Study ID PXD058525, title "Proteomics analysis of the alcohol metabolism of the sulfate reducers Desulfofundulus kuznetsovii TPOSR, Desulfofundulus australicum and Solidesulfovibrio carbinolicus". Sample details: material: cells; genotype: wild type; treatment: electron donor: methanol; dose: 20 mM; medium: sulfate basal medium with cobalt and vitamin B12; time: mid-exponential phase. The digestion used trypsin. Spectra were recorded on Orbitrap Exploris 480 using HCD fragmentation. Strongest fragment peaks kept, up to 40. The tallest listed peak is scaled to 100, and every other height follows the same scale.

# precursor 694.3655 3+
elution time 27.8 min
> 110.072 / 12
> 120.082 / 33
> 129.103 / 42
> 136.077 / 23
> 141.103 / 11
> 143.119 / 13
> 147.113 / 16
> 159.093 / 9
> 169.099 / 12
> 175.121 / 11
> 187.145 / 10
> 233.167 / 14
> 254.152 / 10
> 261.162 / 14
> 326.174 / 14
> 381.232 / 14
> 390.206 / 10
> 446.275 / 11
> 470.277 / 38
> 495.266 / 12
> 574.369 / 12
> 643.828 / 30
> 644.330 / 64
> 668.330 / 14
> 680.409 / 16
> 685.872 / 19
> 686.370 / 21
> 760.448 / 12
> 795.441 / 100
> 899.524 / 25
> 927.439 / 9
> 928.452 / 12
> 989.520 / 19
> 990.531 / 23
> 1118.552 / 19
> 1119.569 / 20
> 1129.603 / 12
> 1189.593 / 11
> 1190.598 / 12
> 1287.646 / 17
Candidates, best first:
1. REALPIDPAEGGDWKLTGR	secure
Modified residues: none
Chemical formula: C91H145N27O29
Backbone bonds with an ion: 10 of 18
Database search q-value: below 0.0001
From protein: 3-methyl-2-oxobutanoate dehydrogenase subunit beta (C3Y92_16765, A0A4P6HNH4)
Neutral mass: 2080.075 Da
Order taken from the database: R1-L4, P5-I6, G11-D13, L16-G18
Peak labels: 159.093 is immonium W, 175.121 is y1, 326.174 is PID internal, 446.275 is y4, 470.277 is b4, 495.266 is y9++, 574.369 is y5, 643.828 is y12++, 680.409 is b6, 760.448 is y6, 795.441 is b7, 989.520 is y9, 990.531 is y9 isotope, 1118.552 is y10, 1189.593 is y11, 1190.598 is y11 isotope